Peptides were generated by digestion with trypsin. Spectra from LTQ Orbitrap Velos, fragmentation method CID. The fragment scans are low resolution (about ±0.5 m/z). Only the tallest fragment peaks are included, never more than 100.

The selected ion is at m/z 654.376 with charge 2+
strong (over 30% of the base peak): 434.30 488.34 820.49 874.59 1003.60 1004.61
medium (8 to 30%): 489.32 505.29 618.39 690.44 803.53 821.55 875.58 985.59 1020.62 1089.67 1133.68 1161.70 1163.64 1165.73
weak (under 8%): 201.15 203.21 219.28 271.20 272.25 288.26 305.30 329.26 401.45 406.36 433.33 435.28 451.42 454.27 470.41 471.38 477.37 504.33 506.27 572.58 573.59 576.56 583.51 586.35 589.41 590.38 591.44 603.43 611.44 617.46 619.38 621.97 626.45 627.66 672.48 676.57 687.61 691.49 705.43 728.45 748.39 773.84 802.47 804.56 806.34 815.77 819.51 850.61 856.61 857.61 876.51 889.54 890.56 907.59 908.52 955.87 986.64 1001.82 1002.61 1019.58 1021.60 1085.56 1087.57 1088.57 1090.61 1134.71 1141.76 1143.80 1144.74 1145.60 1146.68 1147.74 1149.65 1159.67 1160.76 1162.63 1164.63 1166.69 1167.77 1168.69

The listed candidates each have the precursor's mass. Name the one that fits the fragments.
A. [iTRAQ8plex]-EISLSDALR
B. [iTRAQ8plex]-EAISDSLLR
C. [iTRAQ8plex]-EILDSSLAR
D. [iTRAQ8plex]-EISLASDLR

Result: B, [iTRAQ8plex]-EAISDSLLR.

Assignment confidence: 0.99
Peak identities:
mz,ion
271.20,y2-NH3
288.26,y2
406.36,a1
434.30,b1
435.28,b1 13C
470.41,y4-H2O
477.37,a2
488.34,y4
489.32,y4 13C
505.29,b2
506.27,b2 13C
590.38,a3
603.43,y5
618.39,b3
619.38,b3 13C
672.48,y6-H2O
690.44,y6
691.49,y6 13C
705.43,b4
802.47,b5-H2O
803.53,y7
804.56,y7 13C
820.49,b5
821.55,b5 13C
856.61,y8-H2O
874.59,y8
875.58,y8 13C
889.54,b6-H2O
890.56,b6-H2O 13C
907.59,b6
908.52,b6 13C
1002.61,b7-H2O
1020.62,b7
1021.60,b7 13C
1133.68,b8
1134.71,b8 13C